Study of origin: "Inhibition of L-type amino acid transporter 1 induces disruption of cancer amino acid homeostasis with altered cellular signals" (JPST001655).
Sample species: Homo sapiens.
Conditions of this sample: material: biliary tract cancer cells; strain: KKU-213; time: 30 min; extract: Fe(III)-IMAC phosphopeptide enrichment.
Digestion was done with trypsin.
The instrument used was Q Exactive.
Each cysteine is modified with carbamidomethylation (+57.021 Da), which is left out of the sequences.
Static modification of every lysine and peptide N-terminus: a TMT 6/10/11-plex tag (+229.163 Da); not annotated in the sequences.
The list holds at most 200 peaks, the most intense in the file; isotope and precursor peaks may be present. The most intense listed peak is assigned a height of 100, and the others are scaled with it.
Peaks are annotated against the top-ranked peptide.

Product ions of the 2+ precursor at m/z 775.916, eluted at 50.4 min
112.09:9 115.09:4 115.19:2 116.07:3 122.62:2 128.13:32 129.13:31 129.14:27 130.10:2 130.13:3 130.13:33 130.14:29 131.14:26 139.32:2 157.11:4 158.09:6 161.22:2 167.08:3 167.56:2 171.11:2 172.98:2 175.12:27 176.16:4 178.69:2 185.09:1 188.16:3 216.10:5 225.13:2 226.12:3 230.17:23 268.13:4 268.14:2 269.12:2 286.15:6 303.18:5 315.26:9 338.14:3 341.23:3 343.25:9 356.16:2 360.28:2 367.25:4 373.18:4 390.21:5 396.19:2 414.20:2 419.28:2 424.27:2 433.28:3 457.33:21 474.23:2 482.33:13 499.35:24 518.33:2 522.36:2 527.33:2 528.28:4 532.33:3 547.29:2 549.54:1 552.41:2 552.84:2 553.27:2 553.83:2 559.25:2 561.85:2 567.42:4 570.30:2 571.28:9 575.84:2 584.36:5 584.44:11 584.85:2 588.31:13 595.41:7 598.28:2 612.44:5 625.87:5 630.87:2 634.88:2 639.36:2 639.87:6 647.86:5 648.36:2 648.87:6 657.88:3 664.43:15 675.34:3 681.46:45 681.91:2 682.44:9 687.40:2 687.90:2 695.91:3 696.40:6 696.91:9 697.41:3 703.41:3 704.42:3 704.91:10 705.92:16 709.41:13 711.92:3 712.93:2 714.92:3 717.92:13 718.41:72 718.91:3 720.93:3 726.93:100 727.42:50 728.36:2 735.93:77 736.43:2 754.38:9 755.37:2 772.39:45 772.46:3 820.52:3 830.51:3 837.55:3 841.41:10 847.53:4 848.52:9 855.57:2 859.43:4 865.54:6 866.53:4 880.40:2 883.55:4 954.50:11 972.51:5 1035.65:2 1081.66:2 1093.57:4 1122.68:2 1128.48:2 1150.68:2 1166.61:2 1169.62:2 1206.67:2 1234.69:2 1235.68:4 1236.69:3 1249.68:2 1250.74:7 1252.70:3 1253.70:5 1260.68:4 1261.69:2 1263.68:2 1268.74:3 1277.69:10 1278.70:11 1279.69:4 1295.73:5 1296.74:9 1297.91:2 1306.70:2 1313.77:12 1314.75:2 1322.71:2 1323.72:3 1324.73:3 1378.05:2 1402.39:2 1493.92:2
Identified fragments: 112.09 [imm R-NH3]; 128.13 [tag reporter]; 129.13 [tag reporter]; 129.14 [tag reporter]; 130.13 [tag reporter]; 130.13 [tag reporter]; 130.14 [tag reporter]; 131.14 [tag reporter]; 157.11 [y1-H2O]; 158.09 [y1-NH3]; 167.08 [internal PS-H2O]; 175.12 [y1]; 185.09 [internal PS]; 216.10 [internal SQ]; 230.17 [whole tag]; 286.15 [y2-NH3]; 303.18 [y2]; 315.26 [a1]; 343.25 [b1]; 373.18 [y3-NH3]; 390.21 [y3]; 414.20 [internal PTSQ]; 433.28 [b6-H3PO4 2+]; 474.23 [y4-NH3]; 482.33 [b2-NH3]; 499.35 [b2]; 532.33 [b8-H3PO4 2+]; 570.30 [y5-H2O]; 571.28 [y5-NH3]; 575.84 [b9-H3PO4 2+]; 584.44 [a3]; 588.31 [y5]; 595.41 [b3-NH3]; 598.28 [internal PSPTSQ]; 612.44 [b3]; 639.87 [b10-H3PO4 2+]; 675.34 [y6]; 681.46 [b4-H3PO4]; 726.93 [prec-H3PO4 2+]; 754.38 [y7-H2O]; 755.37 [y7-NH3]; 772.39 [y7]; 841.41 [y8-H3PO4]; 865.54 [b6-H3PO4]; 954.50 [y9-H3PO4]; 1150.68 [b9-H3PO4]
Rank 1: LRLS(+79.97)PSPTSQR
Chance of being right: 0.99
Mods: phosphorylation on S4; Chemical formula: C60[13C]4H113N19[15N]O22P; Intensity explained: 49%; Bonds covered: 9 of 10; Source protein: Prelamin-A/C (LMNA, P02545); Protein positions: 387-397; Species: Homo sapiens